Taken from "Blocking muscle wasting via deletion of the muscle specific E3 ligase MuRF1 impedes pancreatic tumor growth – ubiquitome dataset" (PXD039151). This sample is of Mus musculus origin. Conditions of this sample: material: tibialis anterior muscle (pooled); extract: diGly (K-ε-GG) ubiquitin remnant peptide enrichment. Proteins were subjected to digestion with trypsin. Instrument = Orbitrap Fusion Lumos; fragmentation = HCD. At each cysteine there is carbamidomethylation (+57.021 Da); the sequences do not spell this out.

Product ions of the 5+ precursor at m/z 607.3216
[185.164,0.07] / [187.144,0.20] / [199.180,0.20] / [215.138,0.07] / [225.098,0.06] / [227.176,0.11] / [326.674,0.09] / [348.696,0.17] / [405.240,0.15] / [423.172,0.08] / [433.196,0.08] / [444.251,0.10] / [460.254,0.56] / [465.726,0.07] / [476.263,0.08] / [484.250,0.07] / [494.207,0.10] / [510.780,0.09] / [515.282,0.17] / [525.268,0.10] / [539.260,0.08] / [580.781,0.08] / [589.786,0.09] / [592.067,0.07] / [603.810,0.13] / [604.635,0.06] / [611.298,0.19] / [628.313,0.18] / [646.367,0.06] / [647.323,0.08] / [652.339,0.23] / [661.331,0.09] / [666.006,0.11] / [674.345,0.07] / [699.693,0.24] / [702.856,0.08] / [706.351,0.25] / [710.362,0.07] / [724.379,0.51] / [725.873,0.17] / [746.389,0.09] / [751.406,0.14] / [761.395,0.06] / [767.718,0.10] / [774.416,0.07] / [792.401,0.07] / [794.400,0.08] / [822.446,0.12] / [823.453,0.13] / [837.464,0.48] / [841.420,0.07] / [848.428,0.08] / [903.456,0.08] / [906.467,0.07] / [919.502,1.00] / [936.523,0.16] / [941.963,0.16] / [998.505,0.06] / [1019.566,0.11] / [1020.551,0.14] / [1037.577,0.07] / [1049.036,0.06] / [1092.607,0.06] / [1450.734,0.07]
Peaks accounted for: 444.251 = y4 | 515.282 = y5 +A | 652.339 = y6 +H | 326.674 = y6^2 | 751.406 = y7 +V | 822.446 = y8 +A | 919.502 = y9 +P | 460.254 = y9^2 | 1020.551 = y10 +T | 510.780 = y10^2 | 1450.734 = y14 | 725.873 = y14^2 | 484.250 = y14^3 | 794.400 = y15^2 +H | 604.635 = y17^3 +SH | 941.963 = y18^2 +A | 628.313 = y18^3 | 998.505 = y19^2 +L | 666.006 = y19^3 | 1049.036 = y20^2 +T | 699.693 = y20^3 | 227.176 = b2 +LL | 611.298 = b5 +SHC | 724.379 = b6 +L | 837.464 = b7 +L | 936.523 = b8 +V | 1037.577 = b9 +T | 761.395 = b21^3 | 1019.566 = b9-H2O | 199.180 = a2 | 187.144 = int(TL-CO) | 215.138 = int(TL) | 225.098 = int(SH) | 433.196 = int(ASHH) | 476.263 = int(PAVHA)
Peptide call: LLSHCLLVTLASHHPADFTPAVHASLD[Dehydrated]K
Est. probability: 55%
Next best: LLSHCLLVTLASHHPADFTPAVHAS[Dehydrated]LDK - 30%